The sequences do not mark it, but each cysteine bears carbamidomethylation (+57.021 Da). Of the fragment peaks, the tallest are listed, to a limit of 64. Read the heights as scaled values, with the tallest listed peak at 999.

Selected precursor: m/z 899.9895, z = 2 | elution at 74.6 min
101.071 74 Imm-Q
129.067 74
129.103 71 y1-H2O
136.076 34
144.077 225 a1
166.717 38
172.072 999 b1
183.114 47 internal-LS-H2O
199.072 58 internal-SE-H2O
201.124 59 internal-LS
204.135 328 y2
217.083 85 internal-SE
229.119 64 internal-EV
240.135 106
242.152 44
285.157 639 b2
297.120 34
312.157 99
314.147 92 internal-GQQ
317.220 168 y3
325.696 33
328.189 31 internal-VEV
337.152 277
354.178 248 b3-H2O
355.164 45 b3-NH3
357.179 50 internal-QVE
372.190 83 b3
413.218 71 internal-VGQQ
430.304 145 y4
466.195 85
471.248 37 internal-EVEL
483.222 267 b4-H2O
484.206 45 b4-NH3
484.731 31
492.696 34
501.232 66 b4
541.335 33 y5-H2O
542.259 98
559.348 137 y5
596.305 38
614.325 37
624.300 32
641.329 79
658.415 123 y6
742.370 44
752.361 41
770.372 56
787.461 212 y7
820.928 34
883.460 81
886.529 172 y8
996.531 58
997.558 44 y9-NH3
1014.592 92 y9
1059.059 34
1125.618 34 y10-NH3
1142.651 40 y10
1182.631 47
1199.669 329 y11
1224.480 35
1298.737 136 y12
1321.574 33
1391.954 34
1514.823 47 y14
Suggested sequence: [Carbamyl]-QLSEVGQQVEVELLGK (prob. 0.99)
Formula: C77H131N21O28
Precursor mass error: +9.6 ppm
Backbone bonds with an ion: 14 of 15
Taxon: Homo sapiens

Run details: Sample origin: Homo sapiens. The sample: clinical group: histologically normal; time: adult; material: liver; extract: basic reversed-phase peptide fractionation; method: basic reversed-phase fractionation, LTQ Orbitrap Velos; fraction: 05. Fragmented using HCD.